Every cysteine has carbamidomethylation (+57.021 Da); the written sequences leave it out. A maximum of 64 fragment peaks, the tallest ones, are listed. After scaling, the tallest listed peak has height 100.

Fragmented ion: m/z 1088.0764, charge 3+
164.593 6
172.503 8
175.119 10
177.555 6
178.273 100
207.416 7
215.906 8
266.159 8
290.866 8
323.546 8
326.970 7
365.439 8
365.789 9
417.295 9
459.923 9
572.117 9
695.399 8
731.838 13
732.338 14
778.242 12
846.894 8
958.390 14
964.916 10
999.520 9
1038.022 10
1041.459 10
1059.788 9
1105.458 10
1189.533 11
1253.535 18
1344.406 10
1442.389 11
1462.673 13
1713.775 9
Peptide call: EFIS(+79.97)DS(+79.97)EDDEDLMNPIFFENETYM(+15.99)R
Confidence: 0.60
Lower-ranked matches: anything else (prob. 0.40)
Peak identities:
- y1, 175.12
- y11^2, 731.84
- y11^2+i, 732.34
- y7, 958.39
- y8-CH4SO, 1041.46
- y8, 1105.46
- b11-H3PO4, 1344.41
- b11, 1442.39
- y11, 1462.67

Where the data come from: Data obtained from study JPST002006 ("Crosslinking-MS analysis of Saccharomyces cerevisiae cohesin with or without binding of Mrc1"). This one is from Saccharomyces cerevisiae. Crosslinking mass spectrometry of purified Saccharomyces cerevisiae cohesin mixed with the replication fork factors Tof1-Csm3 and Chl1, with or without Mrc1, was used to map direct protein contacts between replisome components and cohesin. Crosslinked peptides were enriched by size exclusion chromatography fractionation before LC-MS. Purified proteins crosslinked with sulfo-SDA (UV 365 nm), acetone precipitated, reduced, alkylated, digested with LysC and trypsin, desalted on C18 StageTips, and fractionated by peptide size exclusion chromatography to enrich crosslinks; Orbitrap Fusion Lumos. Experimental condition: material: purified proteins (cohesin, Tof1-Csm3, Chl1); treatment: with Mrc1; extract: size exclusion chromatography crosslink enrichment; fraction: SEC fraction 7. Digestion enzyme: trypsin. MS used: Orbitrap Fusion Lumos.